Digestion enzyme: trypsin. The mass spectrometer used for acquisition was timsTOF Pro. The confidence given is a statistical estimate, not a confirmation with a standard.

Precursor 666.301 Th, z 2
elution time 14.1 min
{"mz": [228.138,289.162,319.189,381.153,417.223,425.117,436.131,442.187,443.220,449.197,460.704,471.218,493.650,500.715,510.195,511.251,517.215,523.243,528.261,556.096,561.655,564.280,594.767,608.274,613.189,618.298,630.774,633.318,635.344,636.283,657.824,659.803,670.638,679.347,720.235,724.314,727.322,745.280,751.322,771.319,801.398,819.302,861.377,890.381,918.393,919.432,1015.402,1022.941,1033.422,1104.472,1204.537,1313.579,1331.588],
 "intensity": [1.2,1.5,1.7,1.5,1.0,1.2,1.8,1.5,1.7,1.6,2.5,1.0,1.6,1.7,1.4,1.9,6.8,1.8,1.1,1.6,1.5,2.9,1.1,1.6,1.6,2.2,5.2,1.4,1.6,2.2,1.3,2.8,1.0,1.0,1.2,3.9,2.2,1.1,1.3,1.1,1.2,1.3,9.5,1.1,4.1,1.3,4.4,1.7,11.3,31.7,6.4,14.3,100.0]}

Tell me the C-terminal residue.
Arginine, i.e. R.

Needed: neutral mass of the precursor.
That works out to 1330.587 Da: (m/z − 1.00728) × 2.

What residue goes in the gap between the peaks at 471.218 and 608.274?
The interval measures 137.056 and matches histidine (H), residue mass 137.059.

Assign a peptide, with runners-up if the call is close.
{"AGVAN[Deamidated]GHC[Carbamidomethyl]FQNR": "99%"}

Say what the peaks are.
* 228.138 = b3
* 289.162 = y2
* 381.153 = AN[Deamidated]GH internal
* 417.223 = y3
* 443.220 = a6
* 471.218 = b6
* 517.215 = y8²⁺
* 564.280 = y4
* 608.274 = b7
* 630.774 = y11²⁺
* 724.314 = y5
* 861.377 = y6
* 918.393 = y7
* 1033.422 = y8
* 1104.472 = y9
* 1331.588 = prec